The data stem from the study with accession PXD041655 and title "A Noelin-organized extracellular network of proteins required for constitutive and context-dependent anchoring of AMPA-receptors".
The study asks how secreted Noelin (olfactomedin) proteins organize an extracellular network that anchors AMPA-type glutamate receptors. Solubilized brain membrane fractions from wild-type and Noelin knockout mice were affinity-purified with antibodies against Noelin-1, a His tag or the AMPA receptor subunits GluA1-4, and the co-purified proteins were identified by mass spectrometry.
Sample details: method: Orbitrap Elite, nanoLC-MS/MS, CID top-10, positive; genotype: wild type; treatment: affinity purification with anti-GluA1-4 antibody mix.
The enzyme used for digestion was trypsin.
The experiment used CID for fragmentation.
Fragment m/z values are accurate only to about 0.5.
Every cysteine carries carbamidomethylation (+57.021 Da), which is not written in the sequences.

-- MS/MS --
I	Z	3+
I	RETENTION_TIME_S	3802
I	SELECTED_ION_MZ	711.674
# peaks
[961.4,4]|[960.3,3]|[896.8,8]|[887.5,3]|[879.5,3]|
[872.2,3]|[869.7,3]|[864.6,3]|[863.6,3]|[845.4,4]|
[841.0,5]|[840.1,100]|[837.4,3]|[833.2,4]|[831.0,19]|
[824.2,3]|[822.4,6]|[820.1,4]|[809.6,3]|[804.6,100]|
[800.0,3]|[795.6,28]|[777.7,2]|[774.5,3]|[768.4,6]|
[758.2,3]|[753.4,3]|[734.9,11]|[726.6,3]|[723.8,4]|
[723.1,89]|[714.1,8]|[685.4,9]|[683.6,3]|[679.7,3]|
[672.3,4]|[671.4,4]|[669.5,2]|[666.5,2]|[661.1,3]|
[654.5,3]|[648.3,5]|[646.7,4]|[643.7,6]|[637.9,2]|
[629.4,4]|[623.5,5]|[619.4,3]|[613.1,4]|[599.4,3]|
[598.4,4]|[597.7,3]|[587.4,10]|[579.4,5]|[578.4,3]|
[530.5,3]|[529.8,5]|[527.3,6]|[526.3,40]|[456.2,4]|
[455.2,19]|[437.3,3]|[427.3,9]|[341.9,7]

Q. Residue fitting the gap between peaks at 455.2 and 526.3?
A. The gap amounts to 71.1; the matching residue is alanine (A) at residue mass 71.0.

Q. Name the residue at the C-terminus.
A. Arginine, R.

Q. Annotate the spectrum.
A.
a(4): 427.3
b(4): 455.2
b(4) isotope: 456.2
b(5): 526.3
b(5) isotope: 527.3
y(10)++: 587.4
y(12)-H2O++: 685.4
y(13)-H2O++: 714.1
y(13)++: 723.1
y(14)-H2O++: 795.6
y(14)++: 804.6
y(15)-H2O++: 831.0
y(15)++: 840.1
y(16)++: 896.8

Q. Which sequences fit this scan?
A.
- [-17.0265]-QTEIAYGTLDSGSTKEFFR (high)

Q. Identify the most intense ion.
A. For m/z 804.6, the assignment is y(14)++: the last 14 residues (YGTLDSGSTKEFFR), charge 2+.

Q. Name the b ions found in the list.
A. b4 and b5.

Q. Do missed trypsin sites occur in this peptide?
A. Yes, 1: after K15.